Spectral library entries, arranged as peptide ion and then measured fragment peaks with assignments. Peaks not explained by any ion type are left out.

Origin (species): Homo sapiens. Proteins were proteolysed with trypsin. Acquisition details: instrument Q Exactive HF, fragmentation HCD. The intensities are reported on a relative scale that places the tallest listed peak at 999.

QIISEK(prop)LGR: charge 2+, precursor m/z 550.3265
84.045|62 [E-H2O immonium]  86.097|786 [L/I immonium]  175.120|175 [y1]  201.124|65 [int IS]  214.155|539 [a2]  217.082|55 [int SE]  224.140|305 [b2-H2O]  225.123|46 [b2-NH3]  232.141|144 [y2]  242.150|224 [b2]
337.224|72 [b3-H2O]  345.224|149 [y3]  373.212|66 [y6 2+]  401.205|46 [int SEK(prop)]  529.346|212 [y4]  541.323|635 [precursor-H2O 2+]  658.390|194 [y5]  745.422|999 [y6]  858.506|996 [y7]  971.589|46 [y8]
P(correct): 0.90